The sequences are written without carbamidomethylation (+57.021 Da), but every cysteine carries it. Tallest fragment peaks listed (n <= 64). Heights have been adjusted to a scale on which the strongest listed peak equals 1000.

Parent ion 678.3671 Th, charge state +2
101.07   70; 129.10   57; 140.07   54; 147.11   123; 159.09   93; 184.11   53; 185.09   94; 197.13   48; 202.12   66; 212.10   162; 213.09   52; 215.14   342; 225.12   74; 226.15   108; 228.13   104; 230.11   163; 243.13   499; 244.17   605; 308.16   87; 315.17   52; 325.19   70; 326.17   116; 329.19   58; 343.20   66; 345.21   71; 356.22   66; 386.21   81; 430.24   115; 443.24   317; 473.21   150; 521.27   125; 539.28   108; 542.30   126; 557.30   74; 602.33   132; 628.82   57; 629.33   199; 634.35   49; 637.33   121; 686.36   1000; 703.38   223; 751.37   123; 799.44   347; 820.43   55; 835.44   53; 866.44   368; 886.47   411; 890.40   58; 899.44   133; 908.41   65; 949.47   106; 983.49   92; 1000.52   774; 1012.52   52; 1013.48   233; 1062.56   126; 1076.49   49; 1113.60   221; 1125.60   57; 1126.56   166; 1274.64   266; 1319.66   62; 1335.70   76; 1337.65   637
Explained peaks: [(329.19, "y3 +PGR"), (386.21, "y4 +G"), (443.24, "y5 +G"), (542.30, "y6 +V"), (629.33, "y7 +S"), (686.36, "y8 +G"), (799.44, "y9 +L"), (886.47, "y10 +S"), (1000.52, "y11 +N"), (1113.60, "y12 +I"), (243.13, "b2 +EL"), (356.22, "b3 +I"), (557.30, "b5 +NS"), (983.49, "y11-NH3"), (225.12, "b2-H2O"), (539.28, "b5-H2O"), (215.14, "a2"), (212.10, "internal GGP"), (228.13, "internal IN"), (315.17, "internal INS")]
Candidate: ELINSLGSVGGPGR
Probability: 99%
Other candidates: -
Elemental formula: C57H98N18O20; Precursor error: -0.6 ppm; Intensity explained: 47%; Bond coverage: 10 of 13; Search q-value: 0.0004; Observed mass: 1354.720 Da; Order not fixed by the main ion series: E1-L2, P12-R14

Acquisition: Species sampled: Nicotiana benthamiana. The sample: material: leaf nuclear fractions and isolated Cajal bodies; extract: fluorescence-activated sorted nuclei and particles, crosslink reversed; method: label-free, Orbitrap Exploris 480, top20 HCD; pooled peak list. Digestion was done with trypsin. Fragment m/z values are singly charged equivalents where a charge could be assigned, and as recorded otherwise.